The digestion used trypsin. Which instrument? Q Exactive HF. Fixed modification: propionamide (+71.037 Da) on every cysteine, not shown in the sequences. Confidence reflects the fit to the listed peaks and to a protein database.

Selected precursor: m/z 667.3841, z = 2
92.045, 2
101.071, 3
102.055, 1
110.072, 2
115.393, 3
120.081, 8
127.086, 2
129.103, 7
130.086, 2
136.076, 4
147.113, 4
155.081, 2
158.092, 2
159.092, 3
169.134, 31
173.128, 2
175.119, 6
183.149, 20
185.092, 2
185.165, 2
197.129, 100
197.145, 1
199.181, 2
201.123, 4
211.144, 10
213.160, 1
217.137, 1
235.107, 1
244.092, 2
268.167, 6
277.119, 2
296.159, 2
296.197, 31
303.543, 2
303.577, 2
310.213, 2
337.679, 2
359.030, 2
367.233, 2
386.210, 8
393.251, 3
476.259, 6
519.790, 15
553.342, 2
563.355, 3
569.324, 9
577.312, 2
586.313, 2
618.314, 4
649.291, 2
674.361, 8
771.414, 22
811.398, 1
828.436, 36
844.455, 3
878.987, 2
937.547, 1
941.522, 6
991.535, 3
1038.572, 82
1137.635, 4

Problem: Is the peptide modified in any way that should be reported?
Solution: No, none.

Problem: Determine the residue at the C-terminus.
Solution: It is arginine (R).

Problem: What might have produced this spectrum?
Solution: PVVPIGPPPTGFR - 99%

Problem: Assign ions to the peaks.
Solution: b(2) 197.129, y(10) 1038.572, y(8) 828.436, b(3) 296.197, a(2) 169.134, y(7) 771.414, internal PI-CO 183.149, y(10)^2+ 519.790, internal PI 211.144, y(11)^2+ 569.324, y(7)^2+ 386.210, y(6) 674.361, F immonium 120.081, y(1) 175.119, y(9) 941.522, internal PIG 268.167, y(11) 1137.635, b(6) 563.355, b(4) 393.251, internal PPT 296.159, internal GP 155.081, internal GP-CO 127.086, y(5) 577.312, internal VPI 310.213, y(1)-NH3 158.092, internal VPIG 367.233, b(10)-H2O 937.547

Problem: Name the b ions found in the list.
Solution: b2, b3, b4 and b6.

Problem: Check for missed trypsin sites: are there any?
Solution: Zero.

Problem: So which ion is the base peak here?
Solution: That peak, m/z 197.129, is b(2): the first 2 residues (PV), charge 1+.